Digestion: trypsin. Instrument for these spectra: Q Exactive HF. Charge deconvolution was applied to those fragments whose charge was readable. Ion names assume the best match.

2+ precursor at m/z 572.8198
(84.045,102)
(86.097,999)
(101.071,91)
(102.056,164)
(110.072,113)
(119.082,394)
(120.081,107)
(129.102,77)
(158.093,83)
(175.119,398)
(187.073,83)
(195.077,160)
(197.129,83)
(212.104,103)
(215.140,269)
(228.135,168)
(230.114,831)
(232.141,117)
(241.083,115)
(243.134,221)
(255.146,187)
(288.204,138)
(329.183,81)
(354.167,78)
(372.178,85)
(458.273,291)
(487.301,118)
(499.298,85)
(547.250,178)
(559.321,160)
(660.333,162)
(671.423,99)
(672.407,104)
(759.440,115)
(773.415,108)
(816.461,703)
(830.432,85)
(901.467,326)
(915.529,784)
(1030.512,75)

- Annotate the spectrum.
  86.097  Imm-L/I
230.114  b2
915.529  y9
816.461  y8
175.119  y1
458.273  y9++
215.140  EL-CO internal
243.134  EL internal
228.135  QV internal
102.056  Imm-E
559.321  y5
288.204  y2
759.440  y7
672.407  y6
212.104  b2-H2O
84.045  Imm-E-H2O
101.071  Imm-Q
158.093  y1-NH3
329.183  b3

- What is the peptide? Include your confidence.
  TQVGSLAAELR
Assignment confidence: almost certain, 99%

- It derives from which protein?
  Acetyl-coenzyme A synthetase (acsA4, A0ABY3ZBS0), residues 142 to 152.

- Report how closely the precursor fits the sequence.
  Calculated m/z 572.8197 implies an error of +0.2 ppm.

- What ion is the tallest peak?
  The signal at m/z 86.097 is annotated Imm-L/I: the immonium ion of leucine or isoleucine.

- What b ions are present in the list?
  b2 and b3.